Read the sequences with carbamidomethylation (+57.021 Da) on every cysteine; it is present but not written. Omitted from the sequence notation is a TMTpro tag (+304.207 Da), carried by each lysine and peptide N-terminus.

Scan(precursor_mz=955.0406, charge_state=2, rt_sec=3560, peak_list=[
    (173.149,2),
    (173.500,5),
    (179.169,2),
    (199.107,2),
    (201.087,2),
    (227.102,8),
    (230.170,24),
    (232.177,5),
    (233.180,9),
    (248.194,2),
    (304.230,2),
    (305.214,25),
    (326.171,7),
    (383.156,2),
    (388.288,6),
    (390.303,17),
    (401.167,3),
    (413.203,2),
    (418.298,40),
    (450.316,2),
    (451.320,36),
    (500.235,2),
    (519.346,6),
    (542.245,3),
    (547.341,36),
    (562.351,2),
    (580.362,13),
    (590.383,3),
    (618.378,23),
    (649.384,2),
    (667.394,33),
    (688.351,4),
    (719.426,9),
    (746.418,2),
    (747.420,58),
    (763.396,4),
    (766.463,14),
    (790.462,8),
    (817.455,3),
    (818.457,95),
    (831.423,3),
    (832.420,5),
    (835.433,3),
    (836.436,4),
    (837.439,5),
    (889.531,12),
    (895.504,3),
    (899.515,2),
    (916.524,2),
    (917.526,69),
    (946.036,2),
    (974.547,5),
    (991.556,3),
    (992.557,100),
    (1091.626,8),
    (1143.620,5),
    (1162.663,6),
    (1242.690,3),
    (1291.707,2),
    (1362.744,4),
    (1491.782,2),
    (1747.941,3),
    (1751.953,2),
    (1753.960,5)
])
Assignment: LEAEAVPEVSEK
Match confidence: 0.99
Modifications: only the fixed ones; Calculated mass: 1908.0701 Da; Mass error: -1.8 ppm; Share of listed intensity explained: 86%; Neutral mass: 1908.067 Da; Residues whose order the peaks leave open: none
Matched peaks:
199.107: PE-28 internal
201.087: EA internal
227.102: PE internal
305.214: tag ion
326.171: VPE internal
390.303: a1
401.167: EAEA internal
413.203: PEVS internal
418.298: b1
451.320: y1
519.346: a2
542.245: PEVSE internal
547.341: b2
562.351: y2-18
580.362: y2
590.383: a3
618.378: b3
649.384: y3-18
667.394: y3
719.426: a4
747.420: b4
766.463: y4
790.462: a5
818.457: b5
889.531: a6
895.504: y5
899.515: b6-18
917.526: b6
946.036: precursor-18(2+)
974.547: y6-18
992.557: y6
1091.626: y7
1143.620: b8
1162.663: y8
1242.690: b9
1291.707: y9
1362.744: y10
1491.782: y11

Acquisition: Species of origin: Rattus norvegicus. The sample: material: whole brain. Proteins were digested with trypsin. The instrument in this experiment was Orbitrap Fusion; ions were fragmented by HCD.